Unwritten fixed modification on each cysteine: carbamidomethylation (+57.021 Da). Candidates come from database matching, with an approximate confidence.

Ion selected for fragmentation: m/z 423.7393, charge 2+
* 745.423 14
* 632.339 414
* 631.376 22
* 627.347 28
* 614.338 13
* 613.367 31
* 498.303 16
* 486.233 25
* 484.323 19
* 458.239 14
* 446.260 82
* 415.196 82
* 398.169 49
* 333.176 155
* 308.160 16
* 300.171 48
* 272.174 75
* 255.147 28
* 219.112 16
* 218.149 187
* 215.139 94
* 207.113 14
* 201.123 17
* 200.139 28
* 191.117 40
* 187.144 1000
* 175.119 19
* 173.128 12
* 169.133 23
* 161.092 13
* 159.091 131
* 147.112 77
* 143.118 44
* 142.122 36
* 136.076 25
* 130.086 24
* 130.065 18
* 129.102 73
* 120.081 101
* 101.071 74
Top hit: TIWLDAK, probability 0.99
Modifications: none; Chemical formula: C40H63N9O11; Theoretical neutral mass: 845.4647 Da; Matched intensity: 80%; Cleavages seen: 6 of 6
Fragment ions: y1 (147.112), y2 (218.149), y3 (333.176), y4 (446.260), y5 (632.339), y6 (745.423), b2 (215.139), y1-H2O (129.102), y1-NH3 (130.086), y2-H2O (200.139), y2-NH3 (201.123), y5-NH3(2+) (308.160), a2 (187.144), int(IW-CO) (272.174), int(IW) (300.171), int(WLD) (415.196), int(WLDA) (486.233), W immonium (159.091)

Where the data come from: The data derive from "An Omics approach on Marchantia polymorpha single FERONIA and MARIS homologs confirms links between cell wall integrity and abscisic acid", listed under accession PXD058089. Species sampled: Marchantia polymorpha. Sample details: run type: fraction series; material: thallus with rhizoids; pooled conditions: Tak-1, Tak-2, Mpfer-1, Mpmri-1; extract: strong cation exchange fractionation; fraction: SCX fraction 8. Proteins were digested with trypsin. Fragmentation: HCD; instrument: Q Exactive Plus.